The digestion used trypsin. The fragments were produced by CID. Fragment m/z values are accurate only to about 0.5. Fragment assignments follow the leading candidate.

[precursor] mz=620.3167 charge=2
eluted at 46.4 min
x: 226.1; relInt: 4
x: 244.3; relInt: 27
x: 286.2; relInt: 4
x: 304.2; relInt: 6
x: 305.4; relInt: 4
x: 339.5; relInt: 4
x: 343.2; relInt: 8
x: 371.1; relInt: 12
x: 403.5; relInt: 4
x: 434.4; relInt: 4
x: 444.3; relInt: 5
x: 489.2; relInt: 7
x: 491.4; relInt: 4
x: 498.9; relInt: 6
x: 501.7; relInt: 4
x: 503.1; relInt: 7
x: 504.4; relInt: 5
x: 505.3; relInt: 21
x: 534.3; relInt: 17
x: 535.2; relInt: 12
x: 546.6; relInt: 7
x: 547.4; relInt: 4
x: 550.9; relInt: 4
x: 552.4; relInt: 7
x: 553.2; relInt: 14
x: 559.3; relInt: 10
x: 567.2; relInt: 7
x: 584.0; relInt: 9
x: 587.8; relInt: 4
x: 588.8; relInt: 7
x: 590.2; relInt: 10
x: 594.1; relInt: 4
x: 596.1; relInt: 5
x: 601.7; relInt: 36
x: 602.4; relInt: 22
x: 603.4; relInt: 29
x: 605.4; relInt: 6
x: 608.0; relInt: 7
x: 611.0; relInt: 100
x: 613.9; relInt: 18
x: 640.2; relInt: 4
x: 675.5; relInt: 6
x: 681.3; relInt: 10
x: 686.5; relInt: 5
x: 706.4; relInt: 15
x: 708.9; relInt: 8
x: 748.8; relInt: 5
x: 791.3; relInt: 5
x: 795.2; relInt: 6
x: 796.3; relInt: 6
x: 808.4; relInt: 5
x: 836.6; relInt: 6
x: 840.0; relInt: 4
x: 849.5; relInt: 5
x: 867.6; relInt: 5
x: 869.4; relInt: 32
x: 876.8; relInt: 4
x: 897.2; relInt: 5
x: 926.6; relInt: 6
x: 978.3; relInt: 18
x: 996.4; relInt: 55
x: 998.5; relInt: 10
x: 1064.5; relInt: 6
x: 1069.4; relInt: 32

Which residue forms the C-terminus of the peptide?
Lysine, i.e. K.

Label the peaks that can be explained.
| m/z | ion |
|---|---|
| 244.3 | y2 |
| 343.2 | y3 |
| 444.3 | y4 |
| 559.3 | y5 |
| 706.4 | y6 |
| 869.4 | y7 |
| 998.5 | y8 |
| 1069.4 | y9 |
| 371.1 | b4 |
| 534.3 | b5 |
| 681.3 | b6 |
| 996.4 | b9 |
| 226.1 | y2-H2O |
| 978.3 | b9-H2O |
| 611.0 | prec-H2O^2 |

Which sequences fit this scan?
VAAEYFDTVPK - 0.99

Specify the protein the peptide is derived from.
Radical SAM family uncharacterized protein (SAMN02745229_02263, A0A1M5ZGD0, Butyrivibrio fibrisolvens), residues 433 to 443.

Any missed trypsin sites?
The peptide contains none.

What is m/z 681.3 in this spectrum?
For m/z 681.3, the assignment is b6: the first 6 residues (VAAEYF), charge 1+.